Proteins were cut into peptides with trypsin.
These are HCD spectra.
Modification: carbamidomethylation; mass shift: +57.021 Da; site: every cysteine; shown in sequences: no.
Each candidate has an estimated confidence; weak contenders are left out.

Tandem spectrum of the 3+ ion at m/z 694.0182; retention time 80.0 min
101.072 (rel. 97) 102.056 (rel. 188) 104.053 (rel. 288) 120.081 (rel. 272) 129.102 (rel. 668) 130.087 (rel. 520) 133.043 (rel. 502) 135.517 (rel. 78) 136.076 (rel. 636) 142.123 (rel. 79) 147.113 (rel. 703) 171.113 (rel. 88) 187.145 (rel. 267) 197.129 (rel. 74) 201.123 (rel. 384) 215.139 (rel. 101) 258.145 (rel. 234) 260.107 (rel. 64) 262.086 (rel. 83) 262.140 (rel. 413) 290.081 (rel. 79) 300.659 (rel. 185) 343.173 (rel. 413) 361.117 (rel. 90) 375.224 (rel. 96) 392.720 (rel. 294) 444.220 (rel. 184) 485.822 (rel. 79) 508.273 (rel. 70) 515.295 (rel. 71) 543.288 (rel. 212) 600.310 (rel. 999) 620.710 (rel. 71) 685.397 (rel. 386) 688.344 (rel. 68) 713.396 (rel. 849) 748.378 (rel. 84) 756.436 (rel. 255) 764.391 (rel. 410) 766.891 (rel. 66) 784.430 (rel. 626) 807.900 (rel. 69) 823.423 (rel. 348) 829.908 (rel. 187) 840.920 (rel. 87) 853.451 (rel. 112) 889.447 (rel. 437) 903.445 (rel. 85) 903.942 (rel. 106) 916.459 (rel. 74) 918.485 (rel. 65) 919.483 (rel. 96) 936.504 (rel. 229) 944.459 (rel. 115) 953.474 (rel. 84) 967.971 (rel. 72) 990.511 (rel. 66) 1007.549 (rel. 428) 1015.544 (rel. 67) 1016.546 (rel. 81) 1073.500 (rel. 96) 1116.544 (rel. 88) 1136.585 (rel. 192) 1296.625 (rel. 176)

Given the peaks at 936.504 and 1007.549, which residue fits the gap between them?
The separation is 71.045, consistent with alanine (A) at residue mass 71.037.

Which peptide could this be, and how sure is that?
{"RADTVGLACEAINRMFQK": 0.99}

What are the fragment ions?
immonium Q	101.072
immonium E	102.056
immonium M	104.053
immonium F	120.081
y1-H2O+	129.102
y1-NH3+	130.087
immonium C(cam)	133.043
y1+	147.113
internal GL	171.113
internal TV	201.123
y2-NH3+	258.145
internal CE-CO	262.086
internal CE	290.081
b6++	300.659
b3+	343.173
internal ACE	361.117
b8++	392.720
b4+	444.220
a5+	515.295
b5+	543.288
b6+	600.310
a7+	685.397
precursor-NH3+++	688.344
b7+	713.396
a8+	756.436
b14++	764.391
b8+	784.430
y6+	823.423
b15++	829.908
b16++	903.445
b16++ isotope	903.942
y7-NH3+	919.483
y7+	936.504
b9+	944.459
y17-H2O++	953.474
y8-NH3+	990.511
y8+	1007.549
b10+	1073.500
y9+	1136.585
y10+	1296.625

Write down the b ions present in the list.
b3, b4, b5, b6, b7, b8, b9, b10, b14, b15 and b16.

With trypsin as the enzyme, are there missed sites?
Cleavage was missed after R1 and R14, for a total of 2.